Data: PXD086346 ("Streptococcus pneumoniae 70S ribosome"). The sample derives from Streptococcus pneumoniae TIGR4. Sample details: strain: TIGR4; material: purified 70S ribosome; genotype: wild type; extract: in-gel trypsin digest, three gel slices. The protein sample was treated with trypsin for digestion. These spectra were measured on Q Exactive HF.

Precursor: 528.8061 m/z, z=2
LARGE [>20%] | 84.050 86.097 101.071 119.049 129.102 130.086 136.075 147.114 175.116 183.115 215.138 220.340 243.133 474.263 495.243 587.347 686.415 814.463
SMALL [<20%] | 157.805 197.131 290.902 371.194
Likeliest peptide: LEQVLVAER 99%
Modifications: none | Chemical formula: C46H81N13O15 | Calculated mass: 1055.5975 Da | Error: +0.1 ppm | Intensity explained: 59% | Backbone bonds with an ion: 5 of 8 | Source protein: Gamma-glutamyl phosphate reductase (proA, Q97R94) | Location: 274-282 | Species: Streptococcus pneumoniae | Observed mass: 1055.598 Da
Peak annotations:
86.10  immonium L/I
101.07  immonium Q
175.12  y1
215.14  a2
243.13  b2
371.19  b3
474.26  y4
587.35  y5
686.42  y6
814.46  y7